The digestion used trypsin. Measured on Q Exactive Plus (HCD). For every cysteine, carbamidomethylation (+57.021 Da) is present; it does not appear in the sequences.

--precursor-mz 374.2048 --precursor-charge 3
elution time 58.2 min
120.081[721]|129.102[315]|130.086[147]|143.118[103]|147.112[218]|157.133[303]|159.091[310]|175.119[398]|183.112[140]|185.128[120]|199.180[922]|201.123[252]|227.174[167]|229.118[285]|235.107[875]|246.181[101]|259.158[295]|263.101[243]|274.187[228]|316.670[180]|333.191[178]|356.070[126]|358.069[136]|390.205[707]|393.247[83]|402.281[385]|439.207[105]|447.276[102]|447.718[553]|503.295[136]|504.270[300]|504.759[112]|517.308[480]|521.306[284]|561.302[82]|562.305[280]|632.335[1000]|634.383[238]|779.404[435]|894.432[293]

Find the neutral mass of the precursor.
Subtract 1.00728 from the m/z and multiply the result by 3: 1119.593 Da.

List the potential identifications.
1) LLDFDDKVR: 0.99

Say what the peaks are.
imm(F) 120.081, y1 175.119, a2 199.180, int(LD-CO) 201.123, b2 227.174, int(LD) 229.118, int(DF-CO) 235.107, y4^2+ 259.158, int(DF) 263.101, y2 274.187, y5^2+ 316.670, y6^2+ 390.205, y3 402.281, y7-NH3^2+ 439.207, y7^2+ 447.718, y4 517.308, y5 632.335, y6 779.404, y7 894.432

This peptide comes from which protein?
Tudor domain-containing protein (Mp_3g13850, A0AAF6B0I9), residues 354 to 362; number of other genes with the same peptide: 1.

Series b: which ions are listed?
b2.